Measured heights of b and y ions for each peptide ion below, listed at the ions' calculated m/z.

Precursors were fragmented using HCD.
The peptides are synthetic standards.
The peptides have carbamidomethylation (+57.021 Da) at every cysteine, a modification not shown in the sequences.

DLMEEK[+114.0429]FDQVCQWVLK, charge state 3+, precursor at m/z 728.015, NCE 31
BEGIN PEAKS
147.11, 46 y1
229.12, 86 b2
260.20, 44 y2
359.27, 17 y3
360.16, 12 b3
417.22, 12 y6^2
466.75, 6 y7^2
489.20, 9 b4
545.34, 21 y4
673.40, 20 y5
782.90, 25 y11^2
833.43, 100 y6
847.42, 18 y12^2
860.38, 5 b6
911.94, 18 y13^2
932.50, 43 y7
977.46, 31 y14^2
1007.45, 4 b7
1060.56, 14 y8
1122.48, 8 b8
1175.59, 29 y9
1250.54, 6 b9
1322.66, 23 y10
END PEAKS

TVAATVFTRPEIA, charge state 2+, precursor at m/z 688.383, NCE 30
BEGIN PEAKS
201.12, 84 b2
203.14, 5 y2
272.16, 61 b3
343.20, 19 b4
429.23, 13 y4
444.25, 8 b5
543.31, 3 b6
585.34, 17 y5
686.38, 31 y6
833.45, 100 y7
932.52, 43 y8
947.53, 13 b9
1033.57, 50 y9
1104.60, 29 y10
1173.63, 3 b11
1175.64, 64 y11
END PEAKS

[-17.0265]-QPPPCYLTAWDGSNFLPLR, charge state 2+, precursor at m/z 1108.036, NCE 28
BEGIN PEAKS
175.12, 7 y1
209.09, 6 b2
288.20, 2 y2
306.14, 4 b3
385.26, 100 y3
498.34, 18 y4
563.23, 22 b5
645.41, 6 y5
726.29, 34 b6
759.45, 4 y6
839.38, 31 b7
846.48, 2 y7
903.50, 19 y8
940.42, 15 b8
1003.99, 49 y17^2
1011.46, 5 b9
1018.53, 26 y9
1197.54, 6 b10
1204.61, 44 y10
1275.65, 36 y11
1376.70, 62 y12
1489.78, 13 y13
1717.73, 7 b15
END PEAKS

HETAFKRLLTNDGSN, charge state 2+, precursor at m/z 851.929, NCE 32
BEGIN PEAKS
133.06, 8 y1
220.09, 4 y2
267.11, 100 b2
368.16, 14 b3
392.14, 3 y4
439.19, 7 b4
506.18, 4 y5
548.82, 6 b9^2
586.26, 6 b5
607.23, 7 y6
656.36, 9 b11^2
713.88, 45 b12^2
718.88, 5 y13^2
742.39, 12 b13^2
783.40, 10 y14^2
785.90, 23 b14^2
870.46, 6 b7
983.54, 7 b8
989.50, 8 y9
1096.63, 13 b9
1117.60, 9 y10
1264.66, 10 y11
1335.70, 11 y12
1436.75, 33 y13
1565.79, 9 y14
END PEAKS

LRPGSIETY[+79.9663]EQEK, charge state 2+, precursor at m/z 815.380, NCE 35
BEGIN PEAKS
147.11, 66 y1
270.19, 100 b2
276.16, 36 y2
404.21, 9 y3
549.26, 17 b9^2
613.78, 10 b10^2
624.38, 16 b6
680.79, 8 y11^2
753.43, 82 b7
776.29, 10 y5
854.47, 40 b8
877.33, 10 y6
1097.50, 34 b9
1226.55, 62 b10
1354.60, 31 b11
1360.57, 46 y11
1483.65, 26 b12
END PEAKS

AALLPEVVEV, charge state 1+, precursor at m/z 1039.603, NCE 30
BEGIN PEAKS
143.08, 7 b2
247.13, 5 y2
256.17, 100 b3
346.20, 6 y3
369.25, 26 b4
445.27, 6 y4
466.30, 6 b5
595.34, 9 b6
671.36, 71 y6
694.41, 14 b7
784.45, 6 y7
END PEAKS